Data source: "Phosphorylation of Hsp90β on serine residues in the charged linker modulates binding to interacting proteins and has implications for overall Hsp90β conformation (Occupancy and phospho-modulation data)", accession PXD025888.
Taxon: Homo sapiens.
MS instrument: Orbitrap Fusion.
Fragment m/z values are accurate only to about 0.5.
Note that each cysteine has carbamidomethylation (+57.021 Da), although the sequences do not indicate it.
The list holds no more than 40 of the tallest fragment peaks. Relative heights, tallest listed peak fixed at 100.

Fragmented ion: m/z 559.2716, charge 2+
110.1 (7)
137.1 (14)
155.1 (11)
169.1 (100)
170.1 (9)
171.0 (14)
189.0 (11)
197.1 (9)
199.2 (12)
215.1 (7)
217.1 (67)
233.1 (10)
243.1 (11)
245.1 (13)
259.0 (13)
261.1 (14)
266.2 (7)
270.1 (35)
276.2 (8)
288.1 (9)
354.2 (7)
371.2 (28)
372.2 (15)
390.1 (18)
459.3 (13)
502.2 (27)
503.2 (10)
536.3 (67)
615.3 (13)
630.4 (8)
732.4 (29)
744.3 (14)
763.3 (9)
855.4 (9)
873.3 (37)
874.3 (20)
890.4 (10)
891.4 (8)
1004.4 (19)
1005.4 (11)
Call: LMEEIMSEK(+8) (prob. 99%)
Modifications: a heavy SILAC label on K9
Monoisotopic mass: 1116.5286 Da
Explained intensity: 40%
Backbone bonds with an ion: 7 of 8
Protein: Probable ATP-dependent RNA helicase DDX5 (DDX5, P17844)
Protein positions: 332-340
Taxon: Homo sapiens
Ions assigned: y1-H2O at 137.1 | y1 at 155.1 | a2 at 217.1 | b2 at 245.1 | y2-H2O at 266.2 | y3-NH3 at 354.2 | y3 at 371.2 | y4 at 502.2 | y5 at 615.3 | y6 at 744.3 | y7-H2O at 855.4 | y7 at 873.3 | y7 isotope at 874.3 | y8 at 1004.4 | y8 isotope at 1005.4